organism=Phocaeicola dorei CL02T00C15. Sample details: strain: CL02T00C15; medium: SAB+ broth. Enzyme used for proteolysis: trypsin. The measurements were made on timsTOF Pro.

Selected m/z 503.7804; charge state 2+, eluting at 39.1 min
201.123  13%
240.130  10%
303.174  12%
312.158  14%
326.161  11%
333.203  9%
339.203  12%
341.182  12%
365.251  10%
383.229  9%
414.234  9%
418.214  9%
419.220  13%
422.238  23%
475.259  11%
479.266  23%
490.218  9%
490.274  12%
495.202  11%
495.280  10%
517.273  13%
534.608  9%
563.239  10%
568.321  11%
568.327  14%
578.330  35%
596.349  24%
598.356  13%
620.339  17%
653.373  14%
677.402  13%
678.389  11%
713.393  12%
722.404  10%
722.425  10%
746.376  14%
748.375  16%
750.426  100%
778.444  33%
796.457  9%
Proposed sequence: DITVVGQFK
Estimated confidence: very strong
Modifications: none; Calculated monoisotopic mass: 1005.5495 Da; Explained intensity: 30%; Bond coverage: 6 of 8; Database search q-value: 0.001; Protein's organism: Phocaeicola dorei; Neutral mass: 1005.546 Da; Residues the ladder does not order: D1-I2, F8-K9
Assigned peaks: 201.123 is a2, 240.130 is y4++, 312.158 is b3-H2O, 339.203 is y6++, 422.238 is y3, 479.266 is y4, 578.330 is y5, 677.402 is y6, 713.393 is b7, 778.444 is y7